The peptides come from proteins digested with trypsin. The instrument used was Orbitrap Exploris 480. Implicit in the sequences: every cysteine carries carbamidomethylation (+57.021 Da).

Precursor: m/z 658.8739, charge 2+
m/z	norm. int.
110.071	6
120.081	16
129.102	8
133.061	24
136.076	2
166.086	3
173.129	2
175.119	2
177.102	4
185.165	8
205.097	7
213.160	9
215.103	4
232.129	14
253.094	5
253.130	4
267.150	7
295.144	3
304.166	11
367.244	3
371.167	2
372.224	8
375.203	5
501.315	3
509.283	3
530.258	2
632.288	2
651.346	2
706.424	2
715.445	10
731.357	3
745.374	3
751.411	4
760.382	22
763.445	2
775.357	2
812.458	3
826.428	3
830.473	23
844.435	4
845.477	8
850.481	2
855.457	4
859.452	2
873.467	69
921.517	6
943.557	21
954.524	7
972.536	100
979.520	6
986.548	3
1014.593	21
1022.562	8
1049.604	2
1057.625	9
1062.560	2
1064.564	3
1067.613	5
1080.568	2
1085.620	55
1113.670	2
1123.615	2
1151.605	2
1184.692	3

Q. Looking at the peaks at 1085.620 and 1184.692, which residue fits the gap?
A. Delta = 99.072; match: valine (V) (residue mass 99.068).

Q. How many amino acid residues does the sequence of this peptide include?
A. 13 residues long.

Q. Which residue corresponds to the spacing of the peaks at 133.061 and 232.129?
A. Peak-to-peak difference 99.068; matches valine (V), residue mass 99.068.

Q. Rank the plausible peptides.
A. KLGSTSGELVLVN
Conf.: high, 99%

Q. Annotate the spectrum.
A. y1 (133.061); int LV-28 (185.165); int LV (213.160); y2-17 (215.103); y2 (232.129); b8 (760.382); y8-18 (812.458); a9 (845.477); b9-18 (855.457); b9 (873.467); b10-18 (954.524); b10 (972.536); a11 (1057.625); b11-18 (1067.613); b11 (1085.620); b12 (1184.692)

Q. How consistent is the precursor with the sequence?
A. The expected m/z is 658.8746, making the error -1.1 ppm.

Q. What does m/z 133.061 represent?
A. Ion: y1. m/z: 133.061. Corresponds to the last residue (N), charge 1+.

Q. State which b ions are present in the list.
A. b8, b9, b10, b11 and b12.